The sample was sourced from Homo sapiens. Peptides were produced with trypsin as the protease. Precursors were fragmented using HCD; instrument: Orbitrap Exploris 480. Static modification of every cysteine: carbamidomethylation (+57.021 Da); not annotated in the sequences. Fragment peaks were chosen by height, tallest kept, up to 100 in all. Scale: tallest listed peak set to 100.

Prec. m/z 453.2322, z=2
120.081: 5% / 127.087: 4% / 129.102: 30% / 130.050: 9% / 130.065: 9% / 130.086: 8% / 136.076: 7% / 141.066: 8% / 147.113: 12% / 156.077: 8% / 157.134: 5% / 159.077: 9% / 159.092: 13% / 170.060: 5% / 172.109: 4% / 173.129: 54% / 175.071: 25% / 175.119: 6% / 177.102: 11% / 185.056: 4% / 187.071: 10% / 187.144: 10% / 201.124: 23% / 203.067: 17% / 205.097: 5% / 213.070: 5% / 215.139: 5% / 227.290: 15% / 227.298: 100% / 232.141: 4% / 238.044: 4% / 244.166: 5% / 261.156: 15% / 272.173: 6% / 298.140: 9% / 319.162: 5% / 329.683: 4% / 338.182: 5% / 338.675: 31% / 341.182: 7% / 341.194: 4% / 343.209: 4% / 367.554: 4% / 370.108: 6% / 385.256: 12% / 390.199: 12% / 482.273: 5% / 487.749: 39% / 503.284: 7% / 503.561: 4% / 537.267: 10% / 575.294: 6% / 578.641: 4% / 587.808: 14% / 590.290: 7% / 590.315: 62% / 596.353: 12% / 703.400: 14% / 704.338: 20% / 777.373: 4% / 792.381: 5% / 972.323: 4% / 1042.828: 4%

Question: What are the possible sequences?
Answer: DSISIENK
Certainty: almost certain, 99%

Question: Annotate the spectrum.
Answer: 147.11: y1; 261.16: y2; 390.20: y3; 503.28: y4; 590.32: y5; 703.40: y6; 203.07: b2; 129.10: y1-H2O; 130.09: y1-NH3; 185.06: b2-H2O; 298.14: b3-H2O; 175.07: a2

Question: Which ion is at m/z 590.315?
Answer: The peak at m/z 590.315 comes from y5, that is, the last 5 residues (SIENK), charge 1+.

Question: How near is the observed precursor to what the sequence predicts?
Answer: Calculated m/z 453.2324 implies an error of -0.4 ppm.

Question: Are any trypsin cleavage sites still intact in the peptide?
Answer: Count: 0.

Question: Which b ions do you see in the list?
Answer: b2.